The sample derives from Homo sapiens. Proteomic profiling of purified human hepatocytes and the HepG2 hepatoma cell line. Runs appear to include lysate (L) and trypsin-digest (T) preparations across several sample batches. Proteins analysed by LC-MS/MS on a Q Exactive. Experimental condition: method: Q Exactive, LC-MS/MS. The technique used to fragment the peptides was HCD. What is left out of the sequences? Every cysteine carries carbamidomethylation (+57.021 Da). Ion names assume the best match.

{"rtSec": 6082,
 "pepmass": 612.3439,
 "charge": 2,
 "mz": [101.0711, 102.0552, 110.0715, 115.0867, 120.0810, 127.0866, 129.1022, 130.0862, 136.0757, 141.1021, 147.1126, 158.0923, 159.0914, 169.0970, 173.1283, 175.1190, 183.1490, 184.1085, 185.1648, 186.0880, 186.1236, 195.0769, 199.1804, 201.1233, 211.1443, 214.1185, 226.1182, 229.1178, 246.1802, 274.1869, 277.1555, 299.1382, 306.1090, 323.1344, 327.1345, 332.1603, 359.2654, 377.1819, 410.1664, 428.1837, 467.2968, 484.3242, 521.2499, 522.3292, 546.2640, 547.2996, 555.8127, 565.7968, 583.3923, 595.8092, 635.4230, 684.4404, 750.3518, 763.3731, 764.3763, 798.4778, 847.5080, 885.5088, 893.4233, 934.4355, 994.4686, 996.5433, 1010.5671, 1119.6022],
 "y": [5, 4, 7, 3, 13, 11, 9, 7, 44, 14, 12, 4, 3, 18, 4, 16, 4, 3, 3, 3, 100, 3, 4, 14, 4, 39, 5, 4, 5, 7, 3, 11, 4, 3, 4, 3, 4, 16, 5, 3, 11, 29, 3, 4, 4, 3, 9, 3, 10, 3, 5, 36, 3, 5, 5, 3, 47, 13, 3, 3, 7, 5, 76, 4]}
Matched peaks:
ion	m/z
y1 +R	175.1190
y2 +V	274.1869
y4 +PL	484.3242
y5 +V	583.3923
y6 +T	684.4404
y7 +Y	847.5080
y8 +Y	1010.5671
b2 +NV	214.1185
b3 +Y	377.1819
y1-NH3	158.0923
y4-NH3	467.2968
a2	186.1236
internal TV-CO	173.1283
internal PL-CO	183.1490
internal TV	201.1233
internal PL	211.1443
internal YY-CO	299.1382
internal YY	327.1345
internal YYT	428.1837
Imm-Y	136.0757
Best match: NVYYTVPLVR (confident, 99%)
Formula: C58H90N14O15
Calculated monoisotopic mass: 1222.6710 Da
Precursor mass error: +1.8 ppm
Intensity explained: 66%
Source protein: Protein NipSnap homolog 1 (NIPSNAP1, Q9BPW8)
Location: 259-268
Protein's organism: Homo sapiens
Observed mass: 1222.673 Da